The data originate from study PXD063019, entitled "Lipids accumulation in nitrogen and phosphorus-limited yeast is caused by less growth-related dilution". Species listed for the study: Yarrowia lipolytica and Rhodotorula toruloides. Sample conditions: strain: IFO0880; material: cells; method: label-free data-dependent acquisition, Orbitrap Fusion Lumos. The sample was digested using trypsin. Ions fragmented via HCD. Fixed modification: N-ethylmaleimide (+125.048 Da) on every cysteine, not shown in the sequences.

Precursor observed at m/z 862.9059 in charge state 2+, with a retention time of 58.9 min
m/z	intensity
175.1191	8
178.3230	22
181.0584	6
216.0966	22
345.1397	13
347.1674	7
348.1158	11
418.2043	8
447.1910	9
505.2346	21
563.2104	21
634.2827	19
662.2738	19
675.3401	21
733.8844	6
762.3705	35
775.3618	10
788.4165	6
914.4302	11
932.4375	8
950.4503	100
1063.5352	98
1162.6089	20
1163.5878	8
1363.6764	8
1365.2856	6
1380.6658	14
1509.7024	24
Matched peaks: y1 +R = 175.12 | y3 +GD = 347.17 | y4 +A = 418.20 | y5 +S = 505.23 | y7 +GL = 675.34 | y8 +S = 762.37 | y10 +ST = 950.45 | y11 +L = 1063.54 | y12 +V = 1162.61 | y13 +W(diox) = 1380.67 | y14 +E = 1509.70 | b2 +SQ = 216.10 | b3 +E = 345.14 | b4 +W(diox) = 563.21 | b5 +V = 662.27 | b6 +L = 775.36 | y10-H2O = 932.44 | a5 = 634.28 | int(EW(diox)) = 348.12
Candidate sequences: {"SQEW(diox)VLSTSGLSAGDR": "90%"}
Modifications: dioxidation on W4 | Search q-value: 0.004